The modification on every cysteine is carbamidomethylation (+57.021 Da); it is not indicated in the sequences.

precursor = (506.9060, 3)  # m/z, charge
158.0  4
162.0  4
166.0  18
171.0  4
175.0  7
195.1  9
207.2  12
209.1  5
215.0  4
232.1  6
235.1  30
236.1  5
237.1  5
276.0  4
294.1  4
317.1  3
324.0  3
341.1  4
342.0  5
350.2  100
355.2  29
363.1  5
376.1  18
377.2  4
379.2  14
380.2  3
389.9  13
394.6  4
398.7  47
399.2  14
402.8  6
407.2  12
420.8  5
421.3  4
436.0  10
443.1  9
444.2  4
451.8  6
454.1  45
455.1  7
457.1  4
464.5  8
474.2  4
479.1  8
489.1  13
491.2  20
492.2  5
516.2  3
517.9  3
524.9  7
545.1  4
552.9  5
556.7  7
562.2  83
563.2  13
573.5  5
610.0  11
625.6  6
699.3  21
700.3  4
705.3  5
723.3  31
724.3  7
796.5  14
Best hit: IGVHGSGDPHADNSR
Match confidence: confident, 99%
PTMs: none
Chemical formula: C61H95N23O23
Monoisotopic mass: 1517.6971 Da
Backbone bonds with an ion: 8 of 14
Neutral mass: 1517.696 Da
Peak identities: {"y1": 175.0, "y3": 376.1, "y4": 491.2, "y5": 562.2, "y6": 699.3, "y6(2+)": 350.2, "y7(2+)": 398.7, "y11(2+)": 556.7, "b2": 171.0, "b4": 407.2, "b8": 723.3, "b10(2+)": 479.1, "y1-NH3": 158.0, "y4-NH3": 474.2, "y7-H2O(2+)": 389.9, "b8-H2O": 705.3, "a4": 379.2, "y3 isotope": 377.2, "y4 isotope": 492.2, "y5 isotope": 563.2, "y6 isotope": 700.3, "b8 isotope": 724.3}

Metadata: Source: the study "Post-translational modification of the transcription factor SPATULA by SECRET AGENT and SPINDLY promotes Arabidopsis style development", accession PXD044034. Sample from Arabidopsis thaliana. Experimental condition: material: inflorescence. Proteolytic enzyme: trypsin. Instrument and fragmentation method: Orbitrap Fusion, HCD. Fragment tolerance: 0.5 m/z.